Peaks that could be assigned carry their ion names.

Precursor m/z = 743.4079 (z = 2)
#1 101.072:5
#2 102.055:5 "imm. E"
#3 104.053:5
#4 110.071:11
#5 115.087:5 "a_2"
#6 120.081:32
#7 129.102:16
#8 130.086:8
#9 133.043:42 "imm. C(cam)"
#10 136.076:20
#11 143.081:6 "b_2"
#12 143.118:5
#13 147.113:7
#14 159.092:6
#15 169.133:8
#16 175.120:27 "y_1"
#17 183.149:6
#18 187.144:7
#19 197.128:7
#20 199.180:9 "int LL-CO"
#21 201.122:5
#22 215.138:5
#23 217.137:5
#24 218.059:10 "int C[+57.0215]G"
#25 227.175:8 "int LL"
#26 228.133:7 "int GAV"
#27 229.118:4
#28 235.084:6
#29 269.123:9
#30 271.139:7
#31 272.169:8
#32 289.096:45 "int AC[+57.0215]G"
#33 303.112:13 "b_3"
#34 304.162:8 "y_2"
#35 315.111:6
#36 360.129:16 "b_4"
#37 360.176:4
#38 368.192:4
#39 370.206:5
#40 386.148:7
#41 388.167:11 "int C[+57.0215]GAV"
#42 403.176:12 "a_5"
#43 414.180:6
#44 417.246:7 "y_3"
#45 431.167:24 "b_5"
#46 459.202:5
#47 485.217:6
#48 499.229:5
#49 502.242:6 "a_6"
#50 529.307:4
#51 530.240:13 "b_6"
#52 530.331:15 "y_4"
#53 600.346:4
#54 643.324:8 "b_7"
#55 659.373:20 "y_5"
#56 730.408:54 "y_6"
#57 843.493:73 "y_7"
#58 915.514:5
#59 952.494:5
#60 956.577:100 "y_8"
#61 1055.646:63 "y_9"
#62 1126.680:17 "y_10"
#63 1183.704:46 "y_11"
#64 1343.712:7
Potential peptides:
* AAC[+57.0215]GAVLLAELLER: 0.99
Modified residues: carbamidomethylation on C3 | Elemental formula: C64H112N18O20S | Species: Mus musculus

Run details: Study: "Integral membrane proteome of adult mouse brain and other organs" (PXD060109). Sample species: Mus musculus. Sample details: genotype: wild type; material: spleen; extract: integral membrane fraction (carbonate-extracted); time: adult. The protease here was trypsin.